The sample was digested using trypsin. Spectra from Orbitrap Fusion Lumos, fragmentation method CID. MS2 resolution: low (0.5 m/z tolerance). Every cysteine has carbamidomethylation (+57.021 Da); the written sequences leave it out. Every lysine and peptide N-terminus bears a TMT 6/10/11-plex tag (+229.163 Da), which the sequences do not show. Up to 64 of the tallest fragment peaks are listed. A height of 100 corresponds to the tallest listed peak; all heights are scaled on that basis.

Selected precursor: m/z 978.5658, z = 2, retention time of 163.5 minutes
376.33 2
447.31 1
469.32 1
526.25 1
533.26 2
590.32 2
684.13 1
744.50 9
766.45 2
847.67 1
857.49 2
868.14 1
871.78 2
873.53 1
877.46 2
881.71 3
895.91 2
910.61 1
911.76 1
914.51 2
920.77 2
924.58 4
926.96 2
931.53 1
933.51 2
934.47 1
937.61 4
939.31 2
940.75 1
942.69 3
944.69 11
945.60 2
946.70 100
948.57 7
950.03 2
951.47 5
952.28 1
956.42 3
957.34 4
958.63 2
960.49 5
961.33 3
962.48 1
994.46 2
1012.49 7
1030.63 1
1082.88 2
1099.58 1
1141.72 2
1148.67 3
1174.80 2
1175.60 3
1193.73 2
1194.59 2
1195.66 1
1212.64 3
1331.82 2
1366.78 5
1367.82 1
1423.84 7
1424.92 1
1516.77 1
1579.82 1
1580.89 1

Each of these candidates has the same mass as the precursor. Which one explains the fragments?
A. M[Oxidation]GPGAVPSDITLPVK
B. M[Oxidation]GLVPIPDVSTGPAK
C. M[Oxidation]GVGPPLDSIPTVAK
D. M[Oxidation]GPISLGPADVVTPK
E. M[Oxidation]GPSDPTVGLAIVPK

The answer is M[Oxidation]GVGPPLDSIPTVAK, option C.

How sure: very strong
Labelled peaks: y2 (447.31), b3 (533.26), b4 (590.32), y5 (744.50), y7 (944.69), y7 isotope (945.60), b8 (1012.49), b9 (1099.58), b10-H2O (1194.59), b10-H2O isotope (1195.66), b10 (1212.64), y11 (1366.78), y11 isotope (1367.82), y12 (1423.84), y12 isotope (1424.92)